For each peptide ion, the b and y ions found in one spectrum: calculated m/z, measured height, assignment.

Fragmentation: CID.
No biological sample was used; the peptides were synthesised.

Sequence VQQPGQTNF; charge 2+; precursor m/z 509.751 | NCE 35
166.086;4 y1
228.134;14 b2
280.129;3 y2
356.193;68 b3
381.177;45 y3
453.246;3 b4
509.235;1 y4
510.267;1 b5
566.257;2 y5
638.326;53 b6
663.310;100 y6
739.373;5 b7
791.368;3 y7
853.416;7 b8
919.427;1 y8

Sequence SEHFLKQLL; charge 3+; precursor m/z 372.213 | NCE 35
132.102;14 y1
177.574;1 b3 2+
217.082;1 b2
245.186;2 y2
251.108;1 b4 2+
251.173;1 y4 2+
307.650;3 b5 2+
307.715;3 y5 2+
354.141;13 b3
371.698;1 b6 2+
373.245;1 y3
381.250;2 y6 2+
435.727;6 b7 2+
449.779;8 y7 2+
492.269;100 b8 2+
501.209;10 b4
501.340;10 y4
514.300;5 y8 2+
614.293;8 b5
614.424;8 y5
742.388;1 b6
761.492;1 y6
870.447;1 b7
898.551;1 y7

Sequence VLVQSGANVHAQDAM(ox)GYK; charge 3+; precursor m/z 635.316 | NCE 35
213.160;12 b2
310.176;1 y2
312.228;7 b3
367.198;1 y3
440.287;4 b4
450.200;1 y8 2+
503.277;1 b10 2+
514.233;1 y4
518.729;2 y9 2+
527.319;5 b5
538.796;1 b11 2+
568.264;1 y10 2+
584.340;1 b6
585.270;2 y5
625.285;5 y11 2+
655.377;1 b7
660.804;6 y12 2+
689.314;35 y13 2+
700.297;1 y6
732.830;67 y14 2+
769.375;1 b15 2+
769.420;1 b8
796.860;57 y15 2+
797.886;11 b16 2+
828.356;1 y7
846.394;100 y16 2+
868.489;1 b9
879.417;1 b17 2+
899.393;1 y8
902.936;2 y17 2+
1005.548;1 b10
1036.452;1 y9
1076.585;1 b11
1135.520;1 y10
1249.563;1 y11

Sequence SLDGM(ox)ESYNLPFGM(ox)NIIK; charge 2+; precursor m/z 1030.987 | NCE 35
316.150;1 b3
373.172;1 b4
373.281;1 y3
487.324;3 y4
520.207;1 b5
634.359;1 y5
649.250;2 b6
663.350;1 y11 2+
691.381;8 y6
736.282;2 b7
771.387;1 y13 2+
838.449;3 y7
844.905;1 y14 2+
873.415;6 y15 2+
899.345;5 b8
930.929;3 y16 2+
935.502;100 y8
987.471;5 y17 2+
1013.388;36 b9
1048.586;13 y9
1126.472;30 b10
1162.629;15 y10
1223.525;1 b11
1325.692;6 y11
1370.593;4 b12
1412.724;6 y12
1427.615;1 b13
1541.767;2 y13
1574.650;1 b14
1688.693;1 b15
1688.802;1 y14
1745.824;1 y15
1801.777;2 b16
1860.851;1 y16
1914.861;2 b17

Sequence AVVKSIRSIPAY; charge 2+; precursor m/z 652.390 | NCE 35
182.081;1 y1
253.118;3 y2
270.181;3 b3
350.171;53 y3
377.750;1 b7 2+
398.276;1 b4
410.240;1 y7 2+
421.266;1 b8 2+
463.255;3 y4
477.808;4 b9 2+
485.308;3 b5
517.803;17 y9 2+
526.335;6 b10 2+
550.287;1 y5
561.853;26 b11 2+
567.338;30 y10 2+
598.392;2 b6
616.872;4 y11 2+
706.388;6 y6
754.493;4 b7
819.472;10 y7
841.525;3 b8
906.504;48 y8
954.609;100 b9
1034.599;14 y9
1122.699;2 b11
1133.668;5 y10
1232.736;1 y11

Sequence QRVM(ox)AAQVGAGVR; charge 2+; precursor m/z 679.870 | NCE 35
274.187;3 y2
279.672;4 y6 2+
285.167;28 b2
331.209;8 y3
379.219;7 y8 2+
384.235;19 b3
401.205;4 b7 2+
402.246;3 y4
450.740;13 b8 2+
459.267;54 y5
479.250;7 b9 2+
488.256;11 y10 2+
531.271;12 b4
543.280;49 b11 2+
558.336;100 y6
602.308;11 b5
673.345;42 b6
686.394;20 y7
757.432;50 y8
801.404;25 b7
828.469;35 y9
900.472;34 b8
957.493;32 b9
975.504;24 y10
1028.531;13 b10
1074.572;45 y11
1085.552;16 b11
1184.620;65 b12
1230.674;6 y12